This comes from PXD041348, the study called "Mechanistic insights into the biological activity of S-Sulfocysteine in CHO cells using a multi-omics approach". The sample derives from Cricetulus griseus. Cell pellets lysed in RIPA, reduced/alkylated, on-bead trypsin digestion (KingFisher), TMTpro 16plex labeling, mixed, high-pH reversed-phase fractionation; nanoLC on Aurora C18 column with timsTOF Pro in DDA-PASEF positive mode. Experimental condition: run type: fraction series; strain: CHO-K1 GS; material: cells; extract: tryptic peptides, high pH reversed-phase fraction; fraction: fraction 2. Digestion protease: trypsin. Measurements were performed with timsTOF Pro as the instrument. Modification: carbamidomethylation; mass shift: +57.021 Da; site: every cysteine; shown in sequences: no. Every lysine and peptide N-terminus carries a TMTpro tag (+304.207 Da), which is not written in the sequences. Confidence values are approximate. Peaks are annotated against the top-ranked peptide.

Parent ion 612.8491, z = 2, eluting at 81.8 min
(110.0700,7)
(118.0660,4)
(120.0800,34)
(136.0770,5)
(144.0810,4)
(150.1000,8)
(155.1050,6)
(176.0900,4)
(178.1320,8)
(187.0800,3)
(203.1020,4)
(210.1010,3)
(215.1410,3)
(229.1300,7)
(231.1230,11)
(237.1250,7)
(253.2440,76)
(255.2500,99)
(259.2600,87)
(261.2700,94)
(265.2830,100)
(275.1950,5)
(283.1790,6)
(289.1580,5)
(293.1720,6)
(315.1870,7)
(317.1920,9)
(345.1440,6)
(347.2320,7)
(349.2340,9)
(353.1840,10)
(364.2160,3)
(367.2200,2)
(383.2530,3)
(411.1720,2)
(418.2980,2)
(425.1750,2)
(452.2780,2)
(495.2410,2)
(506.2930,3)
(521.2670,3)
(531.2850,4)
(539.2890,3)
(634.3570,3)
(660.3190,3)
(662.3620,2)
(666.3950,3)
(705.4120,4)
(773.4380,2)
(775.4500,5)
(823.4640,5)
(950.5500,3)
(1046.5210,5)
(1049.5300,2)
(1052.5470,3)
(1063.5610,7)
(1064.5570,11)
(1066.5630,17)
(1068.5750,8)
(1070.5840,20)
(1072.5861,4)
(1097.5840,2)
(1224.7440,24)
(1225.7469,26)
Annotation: y4 = 531.2850, y5 = 660.3190, b1 = 452.2780, b4 = 823.4640, imm. F = 120.0800
Candidate: FIEEQVR
ID confidence: 0.90
Matched intensity: 6%
Protein match: DNA/RNA-binding protein KIN17 (Kin, G3GR62)
Taxon: Cricetulus griseus
Precursor neutral mass: 1223.684 Da
Residues the ladder does not order: Q5-R7